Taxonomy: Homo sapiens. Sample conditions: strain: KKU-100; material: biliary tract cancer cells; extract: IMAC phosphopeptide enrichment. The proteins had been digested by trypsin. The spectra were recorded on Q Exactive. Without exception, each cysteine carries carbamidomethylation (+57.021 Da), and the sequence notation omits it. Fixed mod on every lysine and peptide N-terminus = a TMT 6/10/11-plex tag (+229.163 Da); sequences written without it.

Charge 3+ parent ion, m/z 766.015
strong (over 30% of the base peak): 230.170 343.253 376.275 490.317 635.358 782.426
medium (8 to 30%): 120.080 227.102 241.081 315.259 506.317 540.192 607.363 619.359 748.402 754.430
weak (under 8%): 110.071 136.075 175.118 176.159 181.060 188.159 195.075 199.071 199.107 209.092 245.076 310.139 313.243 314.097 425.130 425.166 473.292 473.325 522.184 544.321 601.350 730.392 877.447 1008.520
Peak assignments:
b3 635.358
cleaved tag 230.170
b4 782.426
y1 376.275
y2 490.317
b1 343.253
b2 506.317
immonium F 120.080
a4 754.430
y3 619.359
a3 607.363
a1 315.259
y4 748.402
int(PE) 227.102
y3-H2O 601.350
y4-H2O 730.392
y5 877.447
immonium Y 136.075
b6 1008.520
int(PE-CO) 199.107
int(DE) 245.076
y2-NH3 473.292
int(PE-H2O) 209.092
Top hit: IYEFPET(ph)DDEEENK
ID confidence: secure
Modified residues: phosphorylation on T7; Theoretical neutral mass: 2295.0238 Da; Bond coverage: 10 of 13; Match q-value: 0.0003; Protein's organism: Homo sapiens; Precursor neutral mass: 2295.023 Da; Residues whose order the peaks leave open: P5-E6, T7-D9